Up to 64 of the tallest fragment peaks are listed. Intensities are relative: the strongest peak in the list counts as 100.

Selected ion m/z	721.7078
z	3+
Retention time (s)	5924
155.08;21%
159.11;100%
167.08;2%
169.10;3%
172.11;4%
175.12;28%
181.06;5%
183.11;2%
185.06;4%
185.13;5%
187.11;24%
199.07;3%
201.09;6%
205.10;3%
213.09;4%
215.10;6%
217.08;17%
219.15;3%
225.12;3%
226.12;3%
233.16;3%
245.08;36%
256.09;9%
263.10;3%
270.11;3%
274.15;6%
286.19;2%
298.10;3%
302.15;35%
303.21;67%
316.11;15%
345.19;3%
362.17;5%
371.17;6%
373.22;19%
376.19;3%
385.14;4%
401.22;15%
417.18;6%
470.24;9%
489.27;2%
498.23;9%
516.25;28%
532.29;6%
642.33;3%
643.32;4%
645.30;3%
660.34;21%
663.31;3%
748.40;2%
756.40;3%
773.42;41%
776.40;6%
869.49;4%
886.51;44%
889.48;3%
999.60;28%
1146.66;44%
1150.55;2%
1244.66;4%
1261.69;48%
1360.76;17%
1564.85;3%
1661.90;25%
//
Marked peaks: 175.12 y1 | 303.21 y2 | 532.29 y4 | 660.34 y5 | 773.42 y6 | 886.51 y7 | 999.60 y8 | 1146.66 y9 | 1261.69 y10 | 1360.76 y11 | 1564.85 y13 | 1661.90 y14 | 187.11 b2 | 286.19 y2-NH3 | 401.22 y3-NH3 | 642.33 y5-H2O | 643.32 y5-NH3 | 756.40 y6-NH3 | 869.49 y7-NH3 | 1244.66 y10-NH3 | 169.10 b2-H2O | 159.11 a2 | 155.08 PG internal | 201.09 EA internal | 205.10 GF internal | 215.10 VD internal | 217.08 DE-CO internal | 226.12 APG internal | 245.08 DE internal | 263.10 DF internal | 298.10 DEA-H2O internal | 302.15 PGF internal | 316.11 DEA internal | 362.17 FVD internal | 376.19 DFL internal | 489.27 DFLL internal | 516.25 PGFVD internal
Proposed sequence: SVDEAPGFVDFLLLQNDKR
How sure: high
Mods: none
Formula: C97H151N25O31
Intensity explained: 84%
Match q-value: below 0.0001
Protein's organism: Priestia megaterium
Observed mass: 2162.102 Da
Residues the ladder does not order: S1-V2, D3-A5, G7-F8, N16-D17

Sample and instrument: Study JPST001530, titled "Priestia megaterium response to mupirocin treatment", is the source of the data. The biological material was derived from Priestia megaterium NBRC 15308 = ATCC 14581. Proteins were cut into peptides with trypsin. Mass spectrometer used: Q Exactive.